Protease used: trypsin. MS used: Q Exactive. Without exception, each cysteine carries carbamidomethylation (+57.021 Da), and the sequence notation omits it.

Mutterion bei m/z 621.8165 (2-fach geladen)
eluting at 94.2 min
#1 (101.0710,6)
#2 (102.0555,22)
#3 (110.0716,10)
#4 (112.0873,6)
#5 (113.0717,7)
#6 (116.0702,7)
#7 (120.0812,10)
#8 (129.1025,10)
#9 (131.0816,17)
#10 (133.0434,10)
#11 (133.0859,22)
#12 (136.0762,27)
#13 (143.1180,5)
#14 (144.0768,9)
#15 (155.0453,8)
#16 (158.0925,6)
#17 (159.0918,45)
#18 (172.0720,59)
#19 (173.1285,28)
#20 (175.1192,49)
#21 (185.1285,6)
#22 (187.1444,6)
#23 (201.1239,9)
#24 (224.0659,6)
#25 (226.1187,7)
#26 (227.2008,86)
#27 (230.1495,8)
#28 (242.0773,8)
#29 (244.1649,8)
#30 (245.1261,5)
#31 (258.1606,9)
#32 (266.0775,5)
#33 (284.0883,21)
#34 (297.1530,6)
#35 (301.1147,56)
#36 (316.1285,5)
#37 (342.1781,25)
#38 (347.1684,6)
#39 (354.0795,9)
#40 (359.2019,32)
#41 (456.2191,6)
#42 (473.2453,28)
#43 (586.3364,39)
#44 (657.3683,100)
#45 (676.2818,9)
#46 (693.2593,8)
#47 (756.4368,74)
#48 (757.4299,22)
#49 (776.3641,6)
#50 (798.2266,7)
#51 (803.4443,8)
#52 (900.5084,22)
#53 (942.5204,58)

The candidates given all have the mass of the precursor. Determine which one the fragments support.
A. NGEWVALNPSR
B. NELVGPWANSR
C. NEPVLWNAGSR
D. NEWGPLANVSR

Final answer: A, NGEWVALNPSR. In terms of matched b and y ions, the counts are 9 for A, 1 for B, 1 for C and 2 for D.

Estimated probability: 99%
Ions assigned: [(657.3683, "y6"), (756.4368, "y7"), (172.0720, "b2"), (942.5204, "y8"), (301.1147, "b3"), (175.1192, "y1"), (159.0918, "imm. W"), (586.3364, "y5"), (359.2019, "y3"), (473.2453, "y4"), (342.1781, "y3-NH3"), (102.0555, "imm. E"), (284.0883, "b3-NH3"), (144.0768, "a2"), (155.0453, "b2-NH3"), (112.0873, "imm. R-NH3"), (158.0925, "y1-NH3"), (456.2191, "y4-NH3"), (185.1285, "AL internal"), (316.1285, "EW internal"), (245.1261, "y2-NH3")]